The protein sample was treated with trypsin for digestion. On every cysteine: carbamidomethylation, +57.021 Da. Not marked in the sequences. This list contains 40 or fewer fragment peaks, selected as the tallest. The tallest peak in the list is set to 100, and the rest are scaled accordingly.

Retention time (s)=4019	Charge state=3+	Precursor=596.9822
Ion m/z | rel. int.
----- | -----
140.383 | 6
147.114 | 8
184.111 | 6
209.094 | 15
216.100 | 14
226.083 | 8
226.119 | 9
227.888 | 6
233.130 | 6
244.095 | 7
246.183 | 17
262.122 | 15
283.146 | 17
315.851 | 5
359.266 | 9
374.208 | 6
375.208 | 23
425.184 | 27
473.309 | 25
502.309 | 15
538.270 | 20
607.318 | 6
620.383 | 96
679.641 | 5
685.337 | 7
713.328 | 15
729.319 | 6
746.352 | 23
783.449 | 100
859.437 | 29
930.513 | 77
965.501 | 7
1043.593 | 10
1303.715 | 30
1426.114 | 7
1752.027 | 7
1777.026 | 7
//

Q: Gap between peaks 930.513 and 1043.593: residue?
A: Gap: 113.080 | Match: leucine or isoleucine (L/I) | Residue mass: 113.084

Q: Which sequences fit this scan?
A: NENKPYLFYFNIVK
Confidence: 99%
Alternatives: none

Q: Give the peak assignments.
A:
y6 783.449
y5 620.383
y7 930.513
y10 1303.715
b7 859.437
internal YFN 425.184
y4 473.309
b6 746.352
internal FNI 375.208
internal YFNI 538.270
b5-H2O^2 283.146
y2 246.183
internal KPYL 502.309
internal FN 262.122
a2 216.100
y8 1043.593
y3 359.266
b2-H2O 226.083
y1 147.114
b2 244.095
internal PYL 374.208
b6-NH3 729.319

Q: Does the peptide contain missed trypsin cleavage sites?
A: There are none.

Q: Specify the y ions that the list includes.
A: y1, y2, y3, y4, y5, y6, y7, y8 and y10.

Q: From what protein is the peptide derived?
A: Choline transporter-like protein 2 (SLC44A2, Q8IWA5), residues 81 to 94.